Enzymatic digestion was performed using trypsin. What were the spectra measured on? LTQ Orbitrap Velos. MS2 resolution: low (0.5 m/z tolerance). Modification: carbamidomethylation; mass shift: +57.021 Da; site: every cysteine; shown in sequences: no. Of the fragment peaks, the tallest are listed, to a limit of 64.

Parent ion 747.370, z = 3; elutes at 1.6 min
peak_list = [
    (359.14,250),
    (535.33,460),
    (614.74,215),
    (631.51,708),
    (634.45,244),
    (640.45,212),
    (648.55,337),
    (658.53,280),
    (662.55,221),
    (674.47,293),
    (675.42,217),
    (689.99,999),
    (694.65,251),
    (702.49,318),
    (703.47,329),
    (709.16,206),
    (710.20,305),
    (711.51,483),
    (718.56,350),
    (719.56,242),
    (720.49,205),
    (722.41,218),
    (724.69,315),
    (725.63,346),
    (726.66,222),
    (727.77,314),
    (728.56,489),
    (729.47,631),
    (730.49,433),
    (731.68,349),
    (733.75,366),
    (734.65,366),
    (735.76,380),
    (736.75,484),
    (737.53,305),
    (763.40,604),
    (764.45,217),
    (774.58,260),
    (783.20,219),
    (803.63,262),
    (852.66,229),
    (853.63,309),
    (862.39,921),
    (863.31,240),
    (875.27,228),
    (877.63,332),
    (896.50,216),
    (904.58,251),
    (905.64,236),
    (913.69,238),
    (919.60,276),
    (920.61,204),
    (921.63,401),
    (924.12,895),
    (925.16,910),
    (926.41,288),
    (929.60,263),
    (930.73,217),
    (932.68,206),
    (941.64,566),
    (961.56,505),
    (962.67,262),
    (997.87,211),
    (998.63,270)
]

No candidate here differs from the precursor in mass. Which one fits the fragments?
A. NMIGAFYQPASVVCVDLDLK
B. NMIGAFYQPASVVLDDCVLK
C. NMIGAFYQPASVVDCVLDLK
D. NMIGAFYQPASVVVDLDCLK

Pick D, NMIGAFYQPASVVVDLDCLK. Match counts for b and y ions: 12 for A, 11 for B, 11 for C and 14 for D.

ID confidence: 99%
Explained peaks: 535.33 -> y4 | 648.55 -> y5 | 763.40 -> y6 | 862.39 -> y7 | 961.56 -> y8 | 658.53 -> y12 2+ | 722.41 -> y13 2+ | 877.63 -> y15 2+ | 941.64 -> y17 2+ | 359.14 -> b3 | 634.45 -> b6 | 640.45 -> b12 2+ | 689.99 -> b13 2+ | 853.63 -> b16 2+ | 764.45 -> y6 isotope | 863.31 -> y7 isotope | 962.67 -> y8 isotope